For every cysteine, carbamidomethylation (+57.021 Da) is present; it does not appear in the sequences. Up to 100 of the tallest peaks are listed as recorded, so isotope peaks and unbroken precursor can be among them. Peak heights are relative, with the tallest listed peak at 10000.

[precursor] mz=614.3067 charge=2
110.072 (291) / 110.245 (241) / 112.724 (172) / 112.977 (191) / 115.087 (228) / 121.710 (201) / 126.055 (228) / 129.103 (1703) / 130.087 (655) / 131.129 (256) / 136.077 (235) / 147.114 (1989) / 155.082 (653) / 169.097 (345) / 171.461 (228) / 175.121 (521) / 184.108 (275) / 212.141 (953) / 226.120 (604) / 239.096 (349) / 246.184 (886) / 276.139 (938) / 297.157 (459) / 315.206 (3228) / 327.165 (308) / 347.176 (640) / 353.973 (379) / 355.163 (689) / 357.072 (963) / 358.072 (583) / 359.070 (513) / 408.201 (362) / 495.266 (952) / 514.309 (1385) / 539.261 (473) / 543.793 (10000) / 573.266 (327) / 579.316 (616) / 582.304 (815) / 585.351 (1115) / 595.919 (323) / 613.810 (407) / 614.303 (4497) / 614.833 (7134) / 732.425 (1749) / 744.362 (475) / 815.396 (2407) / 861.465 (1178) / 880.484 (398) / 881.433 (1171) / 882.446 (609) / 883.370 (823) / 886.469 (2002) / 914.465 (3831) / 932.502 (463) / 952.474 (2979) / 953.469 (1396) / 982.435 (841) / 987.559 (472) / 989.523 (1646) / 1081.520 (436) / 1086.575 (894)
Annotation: 129.10 y1-H2O | 130.09 y1-NH3 | 136.08 immonium Y | 147.11 y1 | 212.14 b2-CH4SO | 246.18 y2 | 276.14 b2 | 347.18 b3 | 582.30 precursor-CH4SO²⁺ | 614.30 precursor²⁺ | 881.43 y7 | 883.37 b7 | 952.47 y8 | 982.44 b8
Interpretation: M(ox)KAEDYEVVK
Probability correct: 90%
Formula: C53H86N12O19S; Monoisotopic mass: 1226.5853 Da; Bonds covered: 5 of 9; From protein: Rho-associated protein kinase 1 (ROCK1, Q13464); Precursor neutral mass: 1226.599 Da; Residues the ladder does not order: M1-K2, E4-E7

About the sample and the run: Taxonomy: Homo sapiens. The sample: strain: HEK293T; material: cells; extract: anti-Flag M2 immunoprecipitate, SDS-PAGE gel; method: LCQ Classic ion trap MS/MS. Proteolysis was carried out with trypsin. The spectra were recorded with HCD fragmentation.